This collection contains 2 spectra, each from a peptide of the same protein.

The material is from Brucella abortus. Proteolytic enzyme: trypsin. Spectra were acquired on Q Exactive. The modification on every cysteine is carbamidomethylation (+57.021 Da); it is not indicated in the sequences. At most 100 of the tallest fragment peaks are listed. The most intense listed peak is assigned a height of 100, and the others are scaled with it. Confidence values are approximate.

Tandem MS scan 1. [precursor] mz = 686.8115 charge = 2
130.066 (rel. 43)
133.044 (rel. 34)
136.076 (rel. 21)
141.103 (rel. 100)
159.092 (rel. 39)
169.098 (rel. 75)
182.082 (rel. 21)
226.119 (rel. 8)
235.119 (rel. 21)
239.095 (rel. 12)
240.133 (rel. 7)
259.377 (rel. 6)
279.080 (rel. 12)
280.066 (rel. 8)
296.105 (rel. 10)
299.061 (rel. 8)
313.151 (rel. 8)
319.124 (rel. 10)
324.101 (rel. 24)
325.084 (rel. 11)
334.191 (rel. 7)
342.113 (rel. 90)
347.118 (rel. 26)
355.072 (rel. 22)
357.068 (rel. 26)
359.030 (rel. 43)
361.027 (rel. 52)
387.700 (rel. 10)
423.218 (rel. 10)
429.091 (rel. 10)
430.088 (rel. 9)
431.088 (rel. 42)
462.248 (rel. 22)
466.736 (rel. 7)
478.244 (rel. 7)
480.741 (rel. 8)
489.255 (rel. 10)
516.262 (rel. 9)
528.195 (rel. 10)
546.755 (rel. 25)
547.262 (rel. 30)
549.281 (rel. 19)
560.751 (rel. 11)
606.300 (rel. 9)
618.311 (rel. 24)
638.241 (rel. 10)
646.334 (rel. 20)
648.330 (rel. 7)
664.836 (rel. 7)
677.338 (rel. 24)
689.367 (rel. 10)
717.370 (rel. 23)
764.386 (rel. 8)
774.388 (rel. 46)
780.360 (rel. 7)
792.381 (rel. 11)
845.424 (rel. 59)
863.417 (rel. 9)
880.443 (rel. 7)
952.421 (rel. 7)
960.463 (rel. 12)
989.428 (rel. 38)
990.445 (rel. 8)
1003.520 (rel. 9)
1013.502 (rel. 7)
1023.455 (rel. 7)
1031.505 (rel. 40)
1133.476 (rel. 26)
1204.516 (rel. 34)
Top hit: APAGSPHVQWCY 0.99
Ion assignments:
C(cam) immonium 133.044
Y immonium 136.076
a2+ 141.103
W immonium 159.092
b2+ 169.098
y1+ 182.082
internal-PAG 226.119
internal-PH 235.119
b3+ 240.133
internal-PAGS 313.151
internal-WC-CO 319.124
y2-H2O+ 324.101
y2+ 342.113
internal-WC 347.118
b9++ 423.218
internal-PHVQ 462.248
b10++ 516.262
y3+ 528.195
internal-PAGSPH 547.262
b7+ 618.311
y4-H2O+ 638.241
internal-PHVQW 648.330
b8+ 717.370
b9+ 845.424
y7+ 989.428
a10+ 1003.520
b10-H2O+ 1013.502
b10+ 1031.505
y9+ 1133.476
y10+ 1204.516

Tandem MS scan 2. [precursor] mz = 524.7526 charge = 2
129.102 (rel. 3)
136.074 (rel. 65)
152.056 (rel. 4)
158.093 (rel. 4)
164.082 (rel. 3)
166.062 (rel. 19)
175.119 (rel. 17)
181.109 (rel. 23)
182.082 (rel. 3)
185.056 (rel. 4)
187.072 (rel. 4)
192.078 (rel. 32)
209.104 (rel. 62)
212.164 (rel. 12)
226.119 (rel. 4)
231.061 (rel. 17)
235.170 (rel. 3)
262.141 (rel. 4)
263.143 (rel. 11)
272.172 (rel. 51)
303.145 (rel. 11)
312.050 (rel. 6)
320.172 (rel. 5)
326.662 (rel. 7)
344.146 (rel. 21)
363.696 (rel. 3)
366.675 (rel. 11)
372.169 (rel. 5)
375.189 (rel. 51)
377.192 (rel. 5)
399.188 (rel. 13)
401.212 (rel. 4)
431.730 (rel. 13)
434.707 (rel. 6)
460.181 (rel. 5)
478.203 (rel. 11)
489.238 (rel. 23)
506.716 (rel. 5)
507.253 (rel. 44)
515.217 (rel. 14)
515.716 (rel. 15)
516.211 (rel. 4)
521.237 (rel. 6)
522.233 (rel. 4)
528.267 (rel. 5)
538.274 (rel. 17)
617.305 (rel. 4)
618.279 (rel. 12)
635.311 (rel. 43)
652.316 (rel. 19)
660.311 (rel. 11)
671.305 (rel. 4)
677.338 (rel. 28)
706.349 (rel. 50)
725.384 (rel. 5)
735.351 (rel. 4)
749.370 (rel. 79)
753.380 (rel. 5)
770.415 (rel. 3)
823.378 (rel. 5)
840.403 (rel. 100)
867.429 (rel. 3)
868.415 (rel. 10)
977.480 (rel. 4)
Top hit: AHYRPQNY 0.99
Ion assignments:
Y immonium 136.074
a2+ 181.109
y1+ 182.082
b2+ 209.104
b3+ 372.169
b6++ 377.192
y7++ 489.238
y4+ 521.237
b4+ 528.267
y5-NH3+ 660.311
y5+ 677.338
a6+ 725.384
b6+ 753.380
y6-NH3+ 823.378
y6+ 840.403
b7+ 867.429

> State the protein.
Lectin-like protein BA14k (BruAb2_0497, P0C8N0).

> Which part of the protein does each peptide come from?
AHYRPQNY (45-52), APAGSPHVQWCY (107-118).

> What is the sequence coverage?
The peptides cover 20 of the 147 residues, i.e. 14%.